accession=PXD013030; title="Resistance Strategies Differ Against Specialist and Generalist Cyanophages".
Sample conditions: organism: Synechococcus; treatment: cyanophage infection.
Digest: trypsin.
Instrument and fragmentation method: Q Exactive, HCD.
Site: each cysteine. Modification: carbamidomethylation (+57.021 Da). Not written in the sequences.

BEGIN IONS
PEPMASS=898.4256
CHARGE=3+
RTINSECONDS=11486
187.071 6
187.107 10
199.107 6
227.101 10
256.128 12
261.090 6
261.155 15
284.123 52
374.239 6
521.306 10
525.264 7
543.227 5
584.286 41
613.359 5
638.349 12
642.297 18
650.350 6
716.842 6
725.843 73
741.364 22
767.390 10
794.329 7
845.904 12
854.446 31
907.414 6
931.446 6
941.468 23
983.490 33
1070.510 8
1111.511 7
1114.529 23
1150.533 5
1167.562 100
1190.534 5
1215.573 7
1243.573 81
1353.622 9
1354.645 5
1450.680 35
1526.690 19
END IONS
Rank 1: GQYGHVVIEMEPGEPESGFEFINK
How sure: high
Close rivals: -
Mods: none; Formula: C121H177N29O39S; Theoretical neutral mass: 2692.2479 Da; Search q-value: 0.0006; Precursor neutral mass: 2692.255 Da
Matched peaks: 187.071 [int(GE)]; 199.107 [int(EP-28)]; 227.101 [int(EP)]; 261.090 [int(EM)]; 261.155 [y2]; 284.123 [int(EPG)]; 374.239 [y3]; 521.306 [y4]; 543.227 [b5]; 584.286 [y10(2+)]; 642.297 [b6]; 650.350 [y5]; 716.842 [y13-18(2+)]; 725.843 [y13(2+)]; 741.364 [b7]; 854.446 [b8]; 941.468 [y8]; 983.490 [b9]; 1070.510 [y9]; 1114.529 [b10]; 1150.533 [y10-17]; 1167.562 [y10]; 1215.573 [a11]; 1243.573 [b11]; 1353.622 [y12]; 1450.680 [y13]; 1526.690 [b14]